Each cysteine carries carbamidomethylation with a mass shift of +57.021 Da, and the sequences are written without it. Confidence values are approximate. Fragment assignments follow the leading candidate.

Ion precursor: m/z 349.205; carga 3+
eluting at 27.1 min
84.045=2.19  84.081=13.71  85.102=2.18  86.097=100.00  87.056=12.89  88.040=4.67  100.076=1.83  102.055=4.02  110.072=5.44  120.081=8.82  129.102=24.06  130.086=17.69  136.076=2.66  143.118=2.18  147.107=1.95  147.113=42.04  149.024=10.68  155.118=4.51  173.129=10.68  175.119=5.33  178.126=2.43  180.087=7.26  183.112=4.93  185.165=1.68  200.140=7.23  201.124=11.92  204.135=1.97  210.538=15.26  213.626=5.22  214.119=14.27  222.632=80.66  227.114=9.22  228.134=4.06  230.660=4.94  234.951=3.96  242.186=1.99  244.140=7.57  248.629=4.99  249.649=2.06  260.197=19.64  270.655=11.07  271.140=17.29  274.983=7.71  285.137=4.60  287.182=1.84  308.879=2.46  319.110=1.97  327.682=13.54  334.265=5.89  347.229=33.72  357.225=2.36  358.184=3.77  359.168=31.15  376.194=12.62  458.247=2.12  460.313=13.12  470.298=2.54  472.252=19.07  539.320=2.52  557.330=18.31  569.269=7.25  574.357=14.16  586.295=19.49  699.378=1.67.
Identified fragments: 147.113 = y1+ | 260.197 = y2+ | 347.229 = y3+ | 460.313 = y4+ | 230.660 = y4++ | 574.357 = y5+ | 244.140 = b2+ | 359.168 = b3+ | 180.087 = b3++ | 472.252 = b4+ | 586.295 = b5+ | 699.378 = b6+ | 129.102 = y1-H2O+ | 130.086 = y1-NH3+ | 242.186 = y2-H2O+ | 557.330 = y5-NH3+ | 227.114 = b2-NH3+ | 569.269 = b5-NH3+ | 285.137 = b5-NH3++ | 173.129 = int(LS-CO) | 183.112 = int(LS-H2O) | 200.140 = int(IN-CO) | 201.124 = int(LS) | 228.134 = int(IN) | 84.081 = immonium K-NH3 | 86.097 = immonium L/I | 87.056 = immonium N
Rank 1: SRN(+0.98)INLSIK
Confidence: secure, 98%
Elemental formula: C44H80N14O15; Monoisotopic mass: 1044.5928 Da; Matched intensity: 63%; Backbone bonds with an ion: 7 of 8; Source protein: 30S ribosomal protein S1 (rpsA, Q0KDH6); Residues: 517-525; Protein's organism: Cupriavidus necator; Observed mass: 1044.593 Da

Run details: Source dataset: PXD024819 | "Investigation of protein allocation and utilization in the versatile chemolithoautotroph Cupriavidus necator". Material from Cupriavidus necator H16 was analysed. Recorded for this sample: strain: H16 (DSM 428); genome: GCA_000009285.2; material: whole cells; setting: chemostat steady state; medium: minimal medium, ammonium limitation (fructose carbon source); dilution rate: 0.25 per hour. The proteins underwent trypsin digestion. Fragmentation was carried out by HCD, with Q Exactive HF as the instrument.